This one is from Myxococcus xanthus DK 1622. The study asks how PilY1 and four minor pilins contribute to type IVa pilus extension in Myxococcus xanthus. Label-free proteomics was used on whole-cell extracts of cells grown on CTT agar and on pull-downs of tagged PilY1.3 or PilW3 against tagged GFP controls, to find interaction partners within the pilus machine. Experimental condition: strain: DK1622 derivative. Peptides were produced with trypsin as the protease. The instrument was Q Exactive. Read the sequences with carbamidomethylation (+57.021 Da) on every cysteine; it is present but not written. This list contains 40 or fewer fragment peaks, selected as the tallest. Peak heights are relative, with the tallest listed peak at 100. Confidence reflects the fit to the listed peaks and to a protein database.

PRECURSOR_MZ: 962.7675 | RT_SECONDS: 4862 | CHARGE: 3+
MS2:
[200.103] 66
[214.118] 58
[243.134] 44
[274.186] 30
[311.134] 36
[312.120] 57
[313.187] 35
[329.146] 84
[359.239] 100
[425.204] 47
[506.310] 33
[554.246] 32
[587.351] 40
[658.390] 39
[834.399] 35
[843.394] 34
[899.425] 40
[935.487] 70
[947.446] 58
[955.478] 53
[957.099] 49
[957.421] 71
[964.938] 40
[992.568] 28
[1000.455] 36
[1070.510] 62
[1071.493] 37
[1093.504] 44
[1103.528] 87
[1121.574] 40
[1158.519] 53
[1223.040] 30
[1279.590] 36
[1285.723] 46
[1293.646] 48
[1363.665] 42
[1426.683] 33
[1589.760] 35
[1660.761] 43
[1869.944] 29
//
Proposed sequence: QAELEMNAAMHAYNEIDCHALDLAR
How sure: 0.99
Chemical formula: C120H188N36O41S3
Calculated monoisotopic mass: 2885.2895 Da
Backbone bonds with an ion: 15 of 24
Protein's organism: Myxococcus xanthus
Measured neutral mass: 2885.281 Da
Stretches of unproven order: Q1-A2, M6-A8, N14-I16, C18-H19, L21-D22, L23-R25
Interpreted peaks:
* 200.103 = b2
* 243.134 = int. EL
* 311.134 = b3-H2O
* 312.120 = b3-NH3
* 329.146 = b3
* 359.239 = y3
* 425.204 = b4-NH3
* 554.246 = b5-NH3
* 587.351 = y5
* 658.390 = y6
* 899.425 = y15(2+)
* 955.478 = y8
* 957.099 = p-NH3(3+)
* 957.421 = b17-H2O(2+)
* 964.938 = y16(2+)
* 1000.455 = y17(2+)
* 1070.510 = y9
* 1158.519 = y20(2+)
* 1223.040 = y21(2+)
* 1279.590 = y22(2+)
* 1426.683 = y12
* 1589.760 = y13
* 1660.761 = y14